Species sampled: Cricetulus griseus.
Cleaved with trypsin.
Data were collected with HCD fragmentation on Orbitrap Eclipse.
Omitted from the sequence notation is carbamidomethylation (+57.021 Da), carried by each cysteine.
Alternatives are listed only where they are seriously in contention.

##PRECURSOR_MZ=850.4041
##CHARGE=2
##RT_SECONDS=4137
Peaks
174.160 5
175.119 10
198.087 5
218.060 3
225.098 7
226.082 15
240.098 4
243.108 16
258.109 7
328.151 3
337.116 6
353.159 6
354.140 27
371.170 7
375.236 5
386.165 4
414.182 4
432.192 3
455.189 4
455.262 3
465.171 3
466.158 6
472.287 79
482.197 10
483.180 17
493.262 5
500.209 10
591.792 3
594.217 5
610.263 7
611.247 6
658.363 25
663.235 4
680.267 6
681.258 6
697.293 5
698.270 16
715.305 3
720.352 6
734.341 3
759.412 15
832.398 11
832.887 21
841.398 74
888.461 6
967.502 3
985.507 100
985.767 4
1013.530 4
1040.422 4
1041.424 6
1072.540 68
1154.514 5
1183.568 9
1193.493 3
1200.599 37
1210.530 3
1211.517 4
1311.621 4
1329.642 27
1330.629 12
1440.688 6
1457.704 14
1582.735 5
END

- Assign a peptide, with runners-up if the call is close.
  QNQEQSPETWPSLR
Reliability: 99%

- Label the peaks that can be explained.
  175.119 [y1], 225.098 [b2-H2O], 226.082 [b2-NH3], 240.098 [int(QE-H2O)], 243.108 [b2], 258.109 [int(QE)], 328.151 [int(PET)], 353.159 [b3-H2O], 354.140 [b3-NH3], 371.170 [b3], 375.236 [y3], 386.165 [int(QEQ)], 455.262 [y4-NH3], 472.287 [y4], 482.197 [b4-H2O], 483.180 [b4-NH3], 493.262 [y8++], 500.209 [b4], 591.792 [y10-H2O++], 610.263 [b5-H2O], 611.247 [b5-NH3], 658.363 [y5], 697.293 [b6-H2O], 698.270 [b6-NH3], 715.305 [b6], 720.352 [y12-H2O++], 759.412 [y6], 841.398 [precursor-H2O++], 888.461 [y7], 967.502 [y8-H2O], 985.507 [y8], 1072.540 [y9], 1183.568 [y10-NH3], 1200.599 [y10], 1311.621 [y11-H2O], 1329.642 [y11], 1440.688 [y12-NH3], 1457.704 [y12]

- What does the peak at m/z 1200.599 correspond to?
  That peak, m/z 1200.599, is y10: the last 10 residues (QSPETWPSLR), charge 1+.

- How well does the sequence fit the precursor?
  The calculated m/z equals 850.4054; accordingly, the error equals -1.5 ppm.

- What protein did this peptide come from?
  Gag polyprotein (gag, A0A7T1TE35), residues 559 to 572 (other genes whose proteins hold it: 1).

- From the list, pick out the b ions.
  b2, b3, b4 and b6.